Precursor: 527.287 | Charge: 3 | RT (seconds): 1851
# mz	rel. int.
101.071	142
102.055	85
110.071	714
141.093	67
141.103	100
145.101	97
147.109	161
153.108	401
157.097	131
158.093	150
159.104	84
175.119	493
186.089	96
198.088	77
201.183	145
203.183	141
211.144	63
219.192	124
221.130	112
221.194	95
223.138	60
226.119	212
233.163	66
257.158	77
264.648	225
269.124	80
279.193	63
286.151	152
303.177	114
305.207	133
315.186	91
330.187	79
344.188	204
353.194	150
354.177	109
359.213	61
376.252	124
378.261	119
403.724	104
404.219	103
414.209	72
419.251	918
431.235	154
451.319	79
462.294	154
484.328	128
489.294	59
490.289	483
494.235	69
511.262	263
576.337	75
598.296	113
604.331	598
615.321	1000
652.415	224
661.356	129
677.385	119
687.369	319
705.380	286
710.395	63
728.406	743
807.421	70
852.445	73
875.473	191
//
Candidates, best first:
1) (+304.21)-NANTFISPQQR, probability 99%
PTMs: an iTRAQ 8-plex tag on the N-terminus; Chemical formula: C61[13C]7H110N21[15N]O21; Matched intensity: 59%; Backbone bonds with an ion: 10 of 10; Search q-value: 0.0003; Protein: Matrix Gla protein (MGP, A0A8C2NBA2); Protein positions: 39-49; Measured neutral mass: 1578.839 Da; Residues whose order the peaks leave open: none
What each peak is: [(175.119, "y1"), (303.177, "y2"), (431.235, "y3"), (264.648, "y4++"), (615.321, "y5"), (728.406, "y6"), (875.473, "y7"), (419.251, "b1"), (490.289, "b2"), (604.331, "b3"), (705.380, "b4"), (852.445, "b5"), (158.093, "y1-NH3"), (286.151, "y2-NH3"), (414.209, "y3-NH3"), (511.262, "y4-NH3"), (598.296, "y5-NH3"), (710.395, "y6-H2O"), (687.369, "b4-H2O"), (462.294, "a2"), (576.337, "a3"), (677.385, "a4"), (226.119, "int. PQ"), (354.177, "int. PQQ"), (101.071, "imm. Q")]

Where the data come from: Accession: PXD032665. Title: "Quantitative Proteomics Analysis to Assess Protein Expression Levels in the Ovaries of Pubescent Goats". The sample was obtained from Capra hircus. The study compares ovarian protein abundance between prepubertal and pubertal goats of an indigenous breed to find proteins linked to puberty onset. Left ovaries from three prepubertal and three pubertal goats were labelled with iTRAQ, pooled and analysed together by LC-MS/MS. Digestion protease: trypsin. Spectra were acquired on Q Exactive HF.